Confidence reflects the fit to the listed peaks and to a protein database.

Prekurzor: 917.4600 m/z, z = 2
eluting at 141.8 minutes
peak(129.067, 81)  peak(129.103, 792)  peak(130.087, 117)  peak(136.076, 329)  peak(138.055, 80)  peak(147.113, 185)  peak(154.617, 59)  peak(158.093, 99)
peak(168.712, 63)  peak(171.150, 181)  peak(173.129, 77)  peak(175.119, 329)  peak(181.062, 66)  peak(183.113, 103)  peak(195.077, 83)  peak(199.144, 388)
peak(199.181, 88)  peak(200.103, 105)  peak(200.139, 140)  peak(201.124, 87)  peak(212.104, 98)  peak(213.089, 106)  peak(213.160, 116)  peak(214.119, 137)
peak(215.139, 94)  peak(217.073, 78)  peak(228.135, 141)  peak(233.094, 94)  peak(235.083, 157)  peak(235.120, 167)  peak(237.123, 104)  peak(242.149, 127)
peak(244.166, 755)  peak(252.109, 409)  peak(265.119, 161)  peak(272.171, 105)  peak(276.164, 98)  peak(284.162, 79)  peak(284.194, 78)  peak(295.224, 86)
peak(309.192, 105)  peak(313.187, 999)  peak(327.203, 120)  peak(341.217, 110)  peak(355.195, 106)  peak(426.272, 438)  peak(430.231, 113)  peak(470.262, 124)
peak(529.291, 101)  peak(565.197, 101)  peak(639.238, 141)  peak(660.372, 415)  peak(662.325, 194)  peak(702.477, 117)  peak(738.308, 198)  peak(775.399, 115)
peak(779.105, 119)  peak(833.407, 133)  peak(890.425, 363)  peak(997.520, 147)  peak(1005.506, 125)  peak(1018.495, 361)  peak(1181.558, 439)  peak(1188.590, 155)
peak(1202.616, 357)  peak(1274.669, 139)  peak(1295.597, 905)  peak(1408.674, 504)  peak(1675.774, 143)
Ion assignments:
136.076 imm(Y)
158.093 y1-NH3
171.150 a2
175.119 y1
199.144 b2
200.139 internal NL-CO
214.119 internal VN
228.135 internal NL
276.164 y2
313.187 b3
327.203 internal VNL
341.217 internal NLI
426.272 b4
660.372 y6
775.399 y7
890.425 y8
1018.495 y9
1181.558 y10
1295.597 y11
1408.674 y12
Plausible peptides:
- VVNLINYQDDAELATR	very likely
Modified residues: none
Monoisotopic mass: 1832.9268 Da
Precursor error: -11.7 ppm
Backbone bonds with an ion: 11 of 15
Protein: Catenin beta-1 (CTNNB1, P35222)
Protein positions: 136-151
Order not shown by the fragments: A11-A14

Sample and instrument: The origin of the sample is Homo sapiens. Sample details: material: colon mucosa biopsy (sigmoid); clinical group: healthy control; method: nanoLC C18, Q Exactive Plus, positive DDA, label-free. Ion dissociation was performed by HCD.